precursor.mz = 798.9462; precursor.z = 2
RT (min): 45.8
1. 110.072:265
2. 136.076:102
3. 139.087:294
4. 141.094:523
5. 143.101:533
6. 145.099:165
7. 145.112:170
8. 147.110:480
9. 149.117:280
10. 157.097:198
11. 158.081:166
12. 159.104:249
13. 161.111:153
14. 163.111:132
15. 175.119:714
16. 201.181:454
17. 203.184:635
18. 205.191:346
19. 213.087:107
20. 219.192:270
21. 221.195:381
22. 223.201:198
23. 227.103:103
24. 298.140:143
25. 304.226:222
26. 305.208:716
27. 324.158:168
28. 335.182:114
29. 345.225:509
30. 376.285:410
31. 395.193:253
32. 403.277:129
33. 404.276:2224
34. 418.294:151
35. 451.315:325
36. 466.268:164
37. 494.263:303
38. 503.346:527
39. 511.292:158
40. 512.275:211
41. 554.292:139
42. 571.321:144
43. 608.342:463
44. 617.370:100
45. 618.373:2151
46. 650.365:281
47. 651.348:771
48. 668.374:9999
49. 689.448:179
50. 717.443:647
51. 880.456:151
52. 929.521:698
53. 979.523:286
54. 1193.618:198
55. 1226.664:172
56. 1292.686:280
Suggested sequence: [+304.2054]-VVDVPDPPEAVR - secure, 99%
Chemical formula: C64[13C]7H117N18[15N]O22
Calculated monoisotopic mass: 1595.8826 Da
Precursor mass error: -3.0 ppm
Bond coverage: 8 of 11
Measured neutral mass: 1595.878 Da
Residues the ladder does not order: P5-D6, P8-E9, A10-V11
Annotation: y1 at 175.119, y3 at 345.225, y5 at 571.321, y6 at 668.374, y8 at 880.456, y9 at 979.523, y11 at 1193.618, b1 at 404.276, b2 at 503.346, b3 at 618.373, b4 at 717.443, b6 at 929.521, y5-NH3 at 554.292, y6-H2O at 650.365, y6-NH3 at 651.348, a1 at 376.285, a4 at 689.448, PD internal at 213.087, PE internal at 227.103, PEA internal at 298.140, PPE internal at 324.158, PPEA internal at 395.193, PPEAV internal at 494.263

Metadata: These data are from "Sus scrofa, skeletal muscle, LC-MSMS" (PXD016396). The sample derives from Sus scrofa domesticus. Conditions of this sample: run type: fraction series; strain: Duroc x Landrace x Large White crossbred; material: longissimus dorsi skeletal muscle; multiplexed diets: control (1.31% lysine), lysine deficiency (0.83% lysine), lysine rescue, pooled reference; fraction: 10. Digestion was done with trypsin. How were the spectra acquired? On Orbitrap Fusion, using HCD.